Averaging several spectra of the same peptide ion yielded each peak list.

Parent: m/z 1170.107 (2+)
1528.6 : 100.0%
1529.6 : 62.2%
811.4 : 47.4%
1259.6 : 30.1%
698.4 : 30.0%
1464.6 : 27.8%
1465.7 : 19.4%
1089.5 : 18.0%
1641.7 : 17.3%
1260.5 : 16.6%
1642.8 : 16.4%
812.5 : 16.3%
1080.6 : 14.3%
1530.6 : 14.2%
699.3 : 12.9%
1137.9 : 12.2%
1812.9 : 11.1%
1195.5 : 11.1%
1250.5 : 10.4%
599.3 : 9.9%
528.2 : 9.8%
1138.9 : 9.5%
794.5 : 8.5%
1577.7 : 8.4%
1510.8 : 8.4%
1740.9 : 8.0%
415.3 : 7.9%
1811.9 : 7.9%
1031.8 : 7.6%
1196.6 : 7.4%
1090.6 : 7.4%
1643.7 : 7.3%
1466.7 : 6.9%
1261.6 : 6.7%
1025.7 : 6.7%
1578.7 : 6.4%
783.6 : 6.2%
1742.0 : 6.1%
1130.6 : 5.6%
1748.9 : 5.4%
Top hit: NYHIAVLPGDGIGPEVM[Oxidation]TQALK (confidence 90%)
Chemical formula: C104H167N27O32S; Calculated monoisotopic mass: 2338.1991 Da; Share of listed intensity explained: 73%; Protein: 3-isopropylmalate dehydrogenase (leuB, P30125); Order not shown by the fragments: N1-H3, P8-D10, G11-I12, G13-K22
Ions assigned: 1089.5 y_10 | 1259.6 y_12 | 1528.6 y_15 | 1641.7 y_16 | 1740.9 y_17 | 1811.9 y_18 | 415.3 b_3 | 528.2 b_4 | 599.3 b_5 | 698.4 b_6 | 811.4 b_7 | 1080.6 b_10 | 1250.5 b_12 | 1510.8 y_15-H2O | 794.5 b_7-NH3 | 783.6 a_7 | 699.3 b_6+i | 812.5 b_7+i | 1090.6 y_10+i | 1260.5 y_12+i | 1529.6 y_15+i | 1642.8 y_16+i | 1742.0 y_17+i

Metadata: The sample originates from Escherichia coli. Fragmentation by CID. The fragment scans are low resolution (about ±0.5 m/z).